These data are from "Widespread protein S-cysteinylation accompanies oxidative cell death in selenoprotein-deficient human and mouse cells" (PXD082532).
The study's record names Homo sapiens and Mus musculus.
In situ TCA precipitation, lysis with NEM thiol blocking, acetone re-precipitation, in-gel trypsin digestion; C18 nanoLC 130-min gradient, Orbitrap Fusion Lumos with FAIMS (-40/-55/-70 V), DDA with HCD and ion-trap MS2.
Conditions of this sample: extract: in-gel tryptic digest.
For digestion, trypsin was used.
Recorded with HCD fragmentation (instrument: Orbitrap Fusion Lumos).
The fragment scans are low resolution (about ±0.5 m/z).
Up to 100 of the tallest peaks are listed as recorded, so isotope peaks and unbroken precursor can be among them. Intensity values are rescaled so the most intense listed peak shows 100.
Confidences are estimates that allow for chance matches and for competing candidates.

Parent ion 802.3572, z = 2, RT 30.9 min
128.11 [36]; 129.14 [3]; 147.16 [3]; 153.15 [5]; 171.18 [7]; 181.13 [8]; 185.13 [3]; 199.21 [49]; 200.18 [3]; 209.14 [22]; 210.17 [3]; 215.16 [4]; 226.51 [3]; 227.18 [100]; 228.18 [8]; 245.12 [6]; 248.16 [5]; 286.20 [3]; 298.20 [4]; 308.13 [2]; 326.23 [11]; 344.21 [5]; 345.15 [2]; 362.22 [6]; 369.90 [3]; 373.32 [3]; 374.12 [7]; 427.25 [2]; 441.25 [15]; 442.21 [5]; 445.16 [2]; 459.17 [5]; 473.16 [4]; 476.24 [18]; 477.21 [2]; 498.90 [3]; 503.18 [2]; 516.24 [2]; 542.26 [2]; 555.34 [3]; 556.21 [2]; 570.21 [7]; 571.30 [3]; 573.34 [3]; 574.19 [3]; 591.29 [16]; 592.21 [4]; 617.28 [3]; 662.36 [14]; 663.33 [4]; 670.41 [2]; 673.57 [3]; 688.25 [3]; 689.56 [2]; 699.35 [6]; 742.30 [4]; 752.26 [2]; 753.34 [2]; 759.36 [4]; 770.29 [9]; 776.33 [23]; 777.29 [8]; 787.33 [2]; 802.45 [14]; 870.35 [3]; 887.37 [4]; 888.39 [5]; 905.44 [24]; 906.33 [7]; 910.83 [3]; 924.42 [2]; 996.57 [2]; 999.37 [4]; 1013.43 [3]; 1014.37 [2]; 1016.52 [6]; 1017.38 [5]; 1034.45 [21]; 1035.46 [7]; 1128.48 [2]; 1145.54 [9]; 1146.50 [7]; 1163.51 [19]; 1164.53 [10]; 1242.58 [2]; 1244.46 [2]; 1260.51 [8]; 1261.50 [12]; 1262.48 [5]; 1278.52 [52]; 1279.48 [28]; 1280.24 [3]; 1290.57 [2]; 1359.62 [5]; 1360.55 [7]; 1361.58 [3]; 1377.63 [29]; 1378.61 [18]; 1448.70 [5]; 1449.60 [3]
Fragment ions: y1 = 147.16 | y2 = 248.16 | y3 = 362.22 | y4 = 476.24 | y5 = 591.29 | y6 = 662.36 | y7 = 776.33 | y8 = 905.44 | y9 = 1034.45 | y10 = 1163.51 | y11 = 1278.52 | y12 = 1377.63 | y13 = 1448.70 | b2 = 227.18 | b3 = 326.23 | b4 = 441.25 | b5 = 570.21 | b6 = 699.35 | b9 = 1013.43 | b10 = 1128.48 | b11 = 1242.58 | y3-H2O = 344.21 | y7-NH3 = 759.36 | y8-H2O = 887.37 | y8-NH3 = 888.39 | y9-H2O = 1016.52 | y10-H2O = 1145.54 | y11-H2O = 1260.51 | y11-NH3 = 1261.50 | y12-H2O = 1359.62 | y12-NH3 = 1360.55 | b2-H2O = 209.14 | b3-H2O = 308.13 | b8-H2O = 924.42 | a1 = 128.11 | a2 = 199.21 | a3 = 298.20 | a5 = 542.26 | b4 M+1 = 442.21 | y4 M+1 = 477.21 | b5 M+1 = 571.30 | y5 M+1 = 592.21 | y6 M+1 = 663.33 | y7 M+1 = 777.29 | y8 M+1 = 906.33 | b9 M+1 = 1014.37 | y9 M+1 = 1035.46 | y10 M+1 = 1164.53 | y11-NH3 M+1 = 1262.48 | y11 M+1 = 1279.48 | y12-NH3 M+1 = 1361.58 | y12 M+1 = 1378.61 | y13 M+1 = 1449.60
Peptide: [Acetyl]-LAVDEEENADNNTK (80%)